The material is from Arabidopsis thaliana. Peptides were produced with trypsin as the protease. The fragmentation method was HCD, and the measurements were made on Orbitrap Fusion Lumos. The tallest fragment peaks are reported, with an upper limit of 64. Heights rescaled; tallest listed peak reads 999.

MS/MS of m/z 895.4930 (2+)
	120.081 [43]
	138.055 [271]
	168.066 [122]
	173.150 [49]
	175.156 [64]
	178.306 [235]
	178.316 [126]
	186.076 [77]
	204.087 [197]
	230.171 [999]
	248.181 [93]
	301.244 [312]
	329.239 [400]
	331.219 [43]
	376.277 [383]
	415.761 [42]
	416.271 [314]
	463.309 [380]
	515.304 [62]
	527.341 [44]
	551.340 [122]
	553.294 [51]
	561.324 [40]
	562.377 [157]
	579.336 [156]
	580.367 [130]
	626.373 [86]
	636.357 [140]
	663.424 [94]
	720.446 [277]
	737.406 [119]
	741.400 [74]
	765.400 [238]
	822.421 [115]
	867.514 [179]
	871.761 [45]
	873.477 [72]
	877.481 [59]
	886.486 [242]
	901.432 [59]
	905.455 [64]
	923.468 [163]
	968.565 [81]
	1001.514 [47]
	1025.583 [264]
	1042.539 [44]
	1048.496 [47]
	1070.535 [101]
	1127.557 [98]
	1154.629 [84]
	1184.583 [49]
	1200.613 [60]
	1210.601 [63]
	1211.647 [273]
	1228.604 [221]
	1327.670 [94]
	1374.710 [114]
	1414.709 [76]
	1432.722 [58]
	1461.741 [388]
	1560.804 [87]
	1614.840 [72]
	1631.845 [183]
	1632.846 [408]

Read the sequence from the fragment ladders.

Neutral mass 1788.971 Da (precursor m/z 895.4930, 2+).

y ions: C-terminus first, starting mass water plus a proton (19.018):
y1 376.277: +357.259 = K(+229.16)
y2 463.309: +87.032 = S
y3 562.377: +99.068 = V
y4 663.424: +101.047 = T
y5 720.446: +57.022 = G
y6 867.514: +147.068 = F
y7 968.565: +101.051 = T
y8 1025.583: +57.018 = G
y9 1154.629: +129.046 = E
y10 1211.647: +57.018 = G
y11 1374.710: +163.063 = Y
y12 1461.741: +87.031 = S
Mass difference, last y ion to MH+: 328.24 = V with the terminal +229.16

b ions in order from the N-terminus, measured from a proton (1.007):
b1 329.239: +328.232 = V with the terminal +229.16
b2 416.271: +87.032 = S
b3 579.336: +163.065 = Y
b4 636.357: +57.021 = G
b5 765.400: +129.043 = E
b6 822.421: +57.021 = G
b7 923.468: +101.047 = T
b8 1070.535: +147.067 = F
b9 1127.557: +57.022 = G
b10 1228.604: +101.047 = T
b11 1327.670: +99.066 = V
b12 1414.709: +87.039 = S
Between the last b ion and the whole peptide (MH+ - H2O): 357.26 = K(+229.16)

Peptide match [TMT6plex]-VSYGEGTFGTVSK[TMT6plex]; calc. mass 1788.966 Da.

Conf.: 99%
Identified fragments: [(230.17, "tag ion"), (329.24, "b1"), (1461.74, "y12"), (376.28, "y1"), (463.31, "y2"), (416.27, "b2"), (301.24, "a1"), (720.45, "y5"), (1211.65, "y10"), (1025.58, "y8"), (886.49, "precursor-H2O 2+"), (765.40, "b5"), (1228.60, "b10"), (867.51, "y6"), (923.47, "b7"), (562.38, "y3"), (579.34, "b3"), (636.36, "b4"), (551.34, "a3"), (737.41, "a5"), (822.42, "b6"), (1374.71, "y11"), (1070.54, "b8"), (1127.56, "b9"), (1327.67, "b11"), (663.42, "y4"), (1154.63, "y9"), (968.57, "y7"), (1414.71, "b12"), (905.46, "b7-H2O"), (1210.60, "b10-H2O"), (1200.61, "a10"), (1042.54, "a8"), (120.08, "immonium F"), (561.32, "b3-H2O")]